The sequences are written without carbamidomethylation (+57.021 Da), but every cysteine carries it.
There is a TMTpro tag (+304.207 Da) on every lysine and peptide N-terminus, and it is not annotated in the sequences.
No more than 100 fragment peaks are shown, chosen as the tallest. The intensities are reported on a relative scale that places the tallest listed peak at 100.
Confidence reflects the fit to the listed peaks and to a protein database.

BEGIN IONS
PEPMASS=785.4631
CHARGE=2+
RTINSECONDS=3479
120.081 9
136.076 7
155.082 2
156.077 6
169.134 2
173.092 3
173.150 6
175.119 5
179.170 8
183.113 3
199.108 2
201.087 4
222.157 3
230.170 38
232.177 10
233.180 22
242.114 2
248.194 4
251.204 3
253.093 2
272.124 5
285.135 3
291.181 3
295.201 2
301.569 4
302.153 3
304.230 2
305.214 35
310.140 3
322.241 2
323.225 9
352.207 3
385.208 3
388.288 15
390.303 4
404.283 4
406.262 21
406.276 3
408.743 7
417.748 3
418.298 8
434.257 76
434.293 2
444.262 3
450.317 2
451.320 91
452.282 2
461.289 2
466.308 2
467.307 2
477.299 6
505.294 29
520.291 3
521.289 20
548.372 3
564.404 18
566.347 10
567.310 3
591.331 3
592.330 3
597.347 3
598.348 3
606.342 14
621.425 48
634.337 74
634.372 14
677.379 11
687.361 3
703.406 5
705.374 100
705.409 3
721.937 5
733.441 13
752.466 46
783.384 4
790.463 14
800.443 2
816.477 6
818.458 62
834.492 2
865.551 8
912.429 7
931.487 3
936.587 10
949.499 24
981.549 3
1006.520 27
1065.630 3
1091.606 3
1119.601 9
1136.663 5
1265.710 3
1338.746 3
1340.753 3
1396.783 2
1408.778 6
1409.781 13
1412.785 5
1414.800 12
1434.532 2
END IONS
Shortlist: {"EAEAIMGLK": "99%"}
Elemental formula: C57[13C]14H122N12[15N]4O20S | Error: +1.5 ppm | Share of listed intensity explained: 66% | Cleavages seen: 8 of 8 | Source protein: Ecotropic viral integration site 5 (Evi5, A0A8I5ZM01) | Protein's organism: Rattus norvegicus
Identified fragments:
451.320 y1
564.404 y2
621.425 y3
752.466 y4
865.551 y5
936.587 y6
1065.630 y7
1136.663 y8
434.257 b1
505.294 b2
634.337 b3
705.374 b4
818.458 b5
949.499 b6
1006.520 b7
1119.601 b8
434.293 y1-NH3
687.361 b4-H2O
800.443 b5-H2O
931.487 b6-H2O
406.262 a1
477.299 a2
606.342 a3
677.379 a4
790.463 a5
1091.606 a8
173.092 int. AE-CO
201.087 int. AE
272.124 int. AEA
302.153 int. IMG
385.208 int. AEAI
305.214 intact tag

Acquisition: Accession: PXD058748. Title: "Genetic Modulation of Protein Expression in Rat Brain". The origin of the sample is Rattus norvegicus. Protein cleavage by trypsin. Setup: Orbitrap Fusion, HCD.